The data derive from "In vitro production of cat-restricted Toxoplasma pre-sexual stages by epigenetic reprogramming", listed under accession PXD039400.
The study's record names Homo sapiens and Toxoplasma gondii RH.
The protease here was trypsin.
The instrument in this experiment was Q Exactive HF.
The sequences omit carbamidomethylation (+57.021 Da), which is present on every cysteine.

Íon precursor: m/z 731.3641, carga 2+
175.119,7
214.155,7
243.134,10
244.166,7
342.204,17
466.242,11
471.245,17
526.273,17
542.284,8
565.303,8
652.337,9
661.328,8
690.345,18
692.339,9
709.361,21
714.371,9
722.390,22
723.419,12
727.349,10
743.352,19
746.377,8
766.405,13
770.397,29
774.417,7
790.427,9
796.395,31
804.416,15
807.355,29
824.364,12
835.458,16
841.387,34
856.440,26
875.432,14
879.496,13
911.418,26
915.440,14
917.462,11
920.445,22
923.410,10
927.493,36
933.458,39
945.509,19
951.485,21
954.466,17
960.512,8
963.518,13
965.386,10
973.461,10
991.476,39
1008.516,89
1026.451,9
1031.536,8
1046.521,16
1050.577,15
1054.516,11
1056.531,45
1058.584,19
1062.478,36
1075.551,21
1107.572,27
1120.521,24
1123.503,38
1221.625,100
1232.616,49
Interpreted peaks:
  244.166 y2
  692.339 y6
  807.355 y7
  920.445 y8
  991.476 y9
  1120.521 y10
  243.134 b2
  342.204 b3
  471.245 b4
  542.284 b5
  770.397 b7
  856.440 y8-CH4SO
  973.461 y9-H2O
Likeliest peptide: [Formyl]-TLVEALDTM[Oxidation]EAPK
Estimated probability: 85%
Alternatives: nothing close
Modified residues: formylation on the N-terminus and oxidation on M9; Molecular formula: C62H104N14O24S; Calculated monoisotopic mass: 1460.7069 Da; Error: +4.6 ppm; Cleavages seen: 7 of 12; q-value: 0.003; Protein match: Elongation factor 1-alpha (BN1205_013060, A0A0F7US18); Residues: 213-225; Organism: Toxoplasma gondii; Neutral mass: 1460.714 Da